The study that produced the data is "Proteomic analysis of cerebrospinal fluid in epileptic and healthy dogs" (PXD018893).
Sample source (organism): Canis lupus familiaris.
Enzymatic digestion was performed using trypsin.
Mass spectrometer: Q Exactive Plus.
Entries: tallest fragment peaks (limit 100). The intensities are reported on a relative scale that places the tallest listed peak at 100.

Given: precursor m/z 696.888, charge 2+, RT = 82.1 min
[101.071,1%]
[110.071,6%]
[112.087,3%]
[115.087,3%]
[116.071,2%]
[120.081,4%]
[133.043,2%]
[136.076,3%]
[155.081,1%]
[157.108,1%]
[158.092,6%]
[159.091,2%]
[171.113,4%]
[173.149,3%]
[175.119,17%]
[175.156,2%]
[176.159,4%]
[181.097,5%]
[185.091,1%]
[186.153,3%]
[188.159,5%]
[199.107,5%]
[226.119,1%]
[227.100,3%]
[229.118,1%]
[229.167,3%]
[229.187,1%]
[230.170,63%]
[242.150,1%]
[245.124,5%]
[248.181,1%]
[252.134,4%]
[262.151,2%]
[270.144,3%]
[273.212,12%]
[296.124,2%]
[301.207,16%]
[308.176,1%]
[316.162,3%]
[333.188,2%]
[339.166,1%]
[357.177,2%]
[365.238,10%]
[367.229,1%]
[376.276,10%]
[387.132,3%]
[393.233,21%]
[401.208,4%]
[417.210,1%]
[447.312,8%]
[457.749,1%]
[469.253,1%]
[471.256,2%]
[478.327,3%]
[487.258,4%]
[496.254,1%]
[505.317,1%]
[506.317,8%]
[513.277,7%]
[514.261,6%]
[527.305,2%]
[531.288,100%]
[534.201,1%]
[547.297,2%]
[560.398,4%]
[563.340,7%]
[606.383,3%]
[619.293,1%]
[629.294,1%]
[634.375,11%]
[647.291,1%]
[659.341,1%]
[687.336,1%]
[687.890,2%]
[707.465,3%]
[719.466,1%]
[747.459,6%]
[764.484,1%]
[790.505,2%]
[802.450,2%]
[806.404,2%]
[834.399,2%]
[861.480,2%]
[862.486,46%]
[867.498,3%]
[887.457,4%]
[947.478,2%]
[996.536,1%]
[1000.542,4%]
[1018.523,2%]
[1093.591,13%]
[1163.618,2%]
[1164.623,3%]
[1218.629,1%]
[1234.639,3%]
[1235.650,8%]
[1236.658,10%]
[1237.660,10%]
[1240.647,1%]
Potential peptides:
1. [TMT6plex]-YLGALDPTASR, near certain
Modifications: a TMT 6/10/11-plex tag on the N-terminus
Monoisotopic mass: 1391.7612 Da
Matched intensity: 64%
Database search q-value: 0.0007
Cleavage: one end was not made by the enzyme
Residues the ladder does not order: P7-T8
Fragment assignments: 112.09 = Imm-R-NH3, 136.08 = Imm-Y, 157.11 = y1-H2O, 158.09 = y1-NH3, 171.11 = LG internal, 175.12 = y1, 181.10 = PT-H2O internal, 199.11 = PT internal, 229.12 = LD internal, 230.17 = intact tag, 242.15 = LGA internal, 245.12 = y2-NH3, 252.13 = PTA-H2O internal, 262.15 = y2, 270.14 = PTA internal, 316.16 = y3-NH3, 333.19 = y3, 357.18 = GALD internal, 365.24 = a1, 393.23 = b1, 417.21 = y4-NH3, 478.33 = a2, 506.32 = b2, 513.28 = y5-H2O, 514.26 = y5-NH3, 531.29 = y5, 563.34 = b3, 606.38 = a4, 629.29 = y6-NH3, 634.38 = b4, 719.47 = a5, 747.46 = b5, 862.49 = b6, 887.46 = y9, 1000.54 = y10